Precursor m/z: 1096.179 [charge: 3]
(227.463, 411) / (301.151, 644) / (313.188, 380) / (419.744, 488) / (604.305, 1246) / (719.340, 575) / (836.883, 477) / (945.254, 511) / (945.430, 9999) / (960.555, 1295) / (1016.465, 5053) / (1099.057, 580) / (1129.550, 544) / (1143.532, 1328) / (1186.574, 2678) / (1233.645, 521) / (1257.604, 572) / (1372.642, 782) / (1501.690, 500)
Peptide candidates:
1. FMGAGAAYNFIAMQQAIEDAGLAPEDVSNER, 90%
PTMs: none; Calculated monoisotopic mass: 3285.5071 Da; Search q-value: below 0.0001; Taxon: Paracoccus denitrificans; Observed mass: 3285.515 Da; Residues the ladder does not order: F1-I11, A12-I17, P24-E25, V27-R31
Fragment ions:
301.151	int. VSN
313.188	int. QAI
604.305	y_5
719.340	y_6
945.430	y_8
1016.465	y_9
1129.550	y_10
1143.532	b_11
1186.574	y_11
1257.604	y_12
1372.642	y_13
1501.690	y_14

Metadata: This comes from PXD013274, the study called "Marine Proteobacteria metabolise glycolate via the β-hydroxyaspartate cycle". The sample originates from Paracoccus denitrificans PD1222. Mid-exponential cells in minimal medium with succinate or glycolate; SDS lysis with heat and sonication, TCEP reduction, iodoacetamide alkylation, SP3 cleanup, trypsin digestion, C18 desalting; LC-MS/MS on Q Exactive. Digestion: trypsin. Data acquired on Q Exactive.